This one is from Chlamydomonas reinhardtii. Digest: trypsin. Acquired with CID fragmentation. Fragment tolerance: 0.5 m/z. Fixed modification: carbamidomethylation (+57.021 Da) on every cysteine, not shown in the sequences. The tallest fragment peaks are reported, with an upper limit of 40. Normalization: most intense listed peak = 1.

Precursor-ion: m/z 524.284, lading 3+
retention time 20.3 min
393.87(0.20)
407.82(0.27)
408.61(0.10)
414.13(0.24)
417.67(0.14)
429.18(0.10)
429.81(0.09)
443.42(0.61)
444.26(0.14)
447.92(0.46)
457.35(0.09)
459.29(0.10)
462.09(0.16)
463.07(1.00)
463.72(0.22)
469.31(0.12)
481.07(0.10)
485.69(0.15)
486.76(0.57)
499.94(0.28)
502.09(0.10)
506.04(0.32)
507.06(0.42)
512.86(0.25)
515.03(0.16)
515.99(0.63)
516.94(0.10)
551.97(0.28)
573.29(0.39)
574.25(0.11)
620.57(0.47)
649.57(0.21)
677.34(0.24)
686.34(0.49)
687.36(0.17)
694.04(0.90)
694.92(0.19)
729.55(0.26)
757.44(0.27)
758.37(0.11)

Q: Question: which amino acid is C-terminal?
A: R, that is, arginine.

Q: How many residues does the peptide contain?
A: Residue count: 14.

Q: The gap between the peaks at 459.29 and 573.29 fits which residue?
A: Taking the difference yields 114.00, in agreement with asparagine (N), residue mass 114.04.

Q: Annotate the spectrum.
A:
b(7)++ 407.82
b(8)++ 443.42
y(8)++ 447.92
y(4) 459.29
y(12)+++ 463.07
b(4) 469.31
y(13)+++ 486.76
b(9)++ 499.94
y(10)++ 551.97
y(5) 573.29
y(5) isotope 574.25
y(11)++ 620.57
b(12)++ 649.57
b(6) 677.34
y(6) 686.34
y(6) isotope 687.36
y(12)++ 694.04
y(13)++ 729.55
y(7) 757.44
y(7) isotope 758.37

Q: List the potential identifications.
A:
1) LAFHAHHAINNAVR (99%)